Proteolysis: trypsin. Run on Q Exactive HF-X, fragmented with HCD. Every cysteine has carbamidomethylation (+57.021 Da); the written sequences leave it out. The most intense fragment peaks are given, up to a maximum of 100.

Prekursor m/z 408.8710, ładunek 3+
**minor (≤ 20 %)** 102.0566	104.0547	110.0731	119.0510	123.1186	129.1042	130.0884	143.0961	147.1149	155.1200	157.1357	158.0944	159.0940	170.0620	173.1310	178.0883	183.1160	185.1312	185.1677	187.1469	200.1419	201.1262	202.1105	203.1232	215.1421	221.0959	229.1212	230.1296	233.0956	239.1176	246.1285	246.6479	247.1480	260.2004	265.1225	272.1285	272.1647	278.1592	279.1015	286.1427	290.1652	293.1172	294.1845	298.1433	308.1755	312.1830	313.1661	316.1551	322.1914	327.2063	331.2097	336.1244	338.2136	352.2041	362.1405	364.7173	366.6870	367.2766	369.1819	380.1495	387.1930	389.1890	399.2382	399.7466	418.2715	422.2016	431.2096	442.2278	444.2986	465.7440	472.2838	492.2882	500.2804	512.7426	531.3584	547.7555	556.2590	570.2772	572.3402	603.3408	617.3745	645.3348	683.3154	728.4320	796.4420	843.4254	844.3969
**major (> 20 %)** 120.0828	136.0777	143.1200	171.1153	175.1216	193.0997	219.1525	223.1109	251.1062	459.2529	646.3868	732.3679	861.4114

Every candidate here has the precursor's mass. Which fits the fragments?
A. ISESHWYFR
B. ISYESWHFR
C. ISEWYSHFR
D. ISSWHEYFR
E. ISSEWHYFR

Choice B (ISYESWHFR).

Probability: 0.99
Peak assignments:
175.1216 → y1+
322.1914 → y2+
459.2529 → y3+
230.1296 → y3++
645.3348 → y4+
732.3679 → y5+
366.6870 → y5++
861.4114 → y6+
431.2096 → y6++
512.7426 → y7++
556.2590 → y8++
201.1262 → b2+
158.0944 → y1-NH3+
442.2278 → y3-NH3+
422.2016 → y6-H2O++
183.1160 → b2-H2O+
173.1310 → a2+
362.1405 → internal-SYE-H2O
380.1495 → internal-SYE
102.0566 → imm(E)
110.0731 → imm(H)
120.0828 → imm(F)
136.0777 → imm(Y)
159.0940 → imm(W)